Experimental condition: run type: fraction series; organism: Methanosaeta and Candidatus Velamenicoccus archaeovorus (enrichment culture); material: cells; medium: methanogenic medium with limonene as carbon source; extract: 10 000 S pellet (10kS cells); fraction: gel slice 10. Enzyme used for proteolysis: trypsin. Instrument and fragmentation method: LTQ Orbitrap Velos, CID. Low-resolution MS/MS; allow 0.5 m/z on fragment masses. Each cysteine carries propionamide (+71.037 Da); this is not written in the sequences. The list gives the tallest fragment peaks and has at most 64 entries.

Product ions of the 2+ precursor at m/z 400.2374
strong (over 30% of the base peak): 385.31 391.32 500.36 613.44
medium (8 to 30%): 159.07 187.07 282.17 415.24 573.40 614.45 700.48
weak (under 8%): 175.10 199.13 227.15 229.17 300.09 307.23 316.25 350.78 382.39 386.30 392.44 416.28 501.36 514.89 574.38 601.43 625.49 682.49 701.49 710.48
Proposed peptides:
#1 VSLDPLR - 99%
Mods: none
Formula: C35H62N10O11
Theoretical neutral mass: 798.4600 Da
Explained intensity: 89%
Backbone bonds with an ion: 4 of 6
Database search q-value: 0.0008
Marked peaks: y3 at 385.31, y4 at 500.36, y5 at 613.44, y5 2+ at 307.23, y6 at 700.48, y6 2+ at 350.78, b2 at 187.07, b3 at 300.09, b4 at 415.24, y6-H2O at 682.49, b3-H2O at 282.17, a2 at 159.07, precursor-H2O 2+ at 391.32, y3 iso1 at 386.30, b4 iso1 at 416.28, y4 iso1 at 501.36, y5 iso1 at 614.45, y6 iso1 at 701.49